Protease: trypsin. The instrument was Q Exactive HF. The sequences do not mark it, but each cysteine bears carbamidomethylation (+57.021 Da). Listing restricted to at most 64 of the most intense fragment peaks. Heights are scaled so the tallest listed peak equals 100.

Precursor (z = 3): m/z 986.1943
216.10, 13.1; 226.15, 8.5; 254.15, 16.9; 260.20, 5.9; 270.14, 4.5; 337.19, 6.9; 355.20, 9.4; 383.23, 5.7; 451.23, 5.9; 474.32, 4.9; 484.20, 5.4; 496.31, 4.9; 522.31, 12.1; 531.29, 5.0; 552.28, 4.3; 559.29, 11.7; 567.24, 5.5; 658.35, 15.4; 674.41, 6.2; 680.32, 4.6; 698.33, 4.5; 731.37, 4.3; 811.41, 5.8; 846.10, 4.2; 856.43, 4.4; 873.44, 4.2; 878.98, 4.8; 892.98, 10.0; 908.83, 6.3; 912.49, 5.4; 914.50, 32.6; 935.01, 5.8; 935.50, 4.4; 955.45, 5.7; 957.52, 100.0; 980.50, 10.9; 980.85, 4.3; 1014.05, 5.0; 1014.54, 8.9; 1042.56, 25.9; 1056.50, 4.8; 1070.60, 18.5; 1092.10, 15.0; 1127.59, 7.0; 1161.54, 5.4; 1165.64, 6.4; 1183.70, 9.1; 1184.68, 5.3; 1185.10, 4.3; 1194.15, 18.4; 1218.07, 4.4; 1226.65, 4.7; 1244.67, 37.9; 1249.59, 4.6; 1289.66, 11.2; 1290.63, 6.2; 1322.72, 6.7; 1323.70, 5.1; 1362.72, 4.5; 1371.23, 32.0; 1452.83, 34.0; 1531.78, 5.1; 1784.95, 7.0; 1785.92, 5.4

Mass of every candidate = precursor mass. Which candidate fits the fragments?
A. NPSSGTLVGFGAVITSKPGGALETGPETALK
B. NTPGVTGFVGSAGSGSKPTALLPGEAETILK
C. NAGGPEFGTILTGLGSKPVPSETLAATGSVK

Answer: B
How many b and y ions match? 3 for A, 18 for B and 0 for C.

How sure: firm
Explained peaks: 216.10 -> b2+, 226.15 -> int KP, 254.15 -> int PGV, 260.20 -> y2+, 270.14 -> int PTA, 355.20 -> int TPGV, 383.23 -> int PTAL, 451.23 -> b5-H2O+, 474.32 -> y4+, 484.20 -> int PGEAE, 496.31 -> int PTALL, 552.28 -> b6-H2O+, 559.29 -> int PGVTGF, 674.41 -> y6+, 856.43 -> b9-NH3+, 873.44 -> b9+, 935.01 -> y19++, 957.52 -> y9+, 980.50 -> precursor-NH3+++, 1014.05 -> y21++, 1042.56 -> y22++, 1070.60 -> y10+, 1092.10 -> y23++, 1165.64 -> y24++, 1183.70 -> y11+, 1194.15 -> y25++, 1244.67 -> y26++, 1322.72 -> y28++, 1362.72 -> y29-NH3++, 1371.23 -> y29++, 1452.83 -> y14+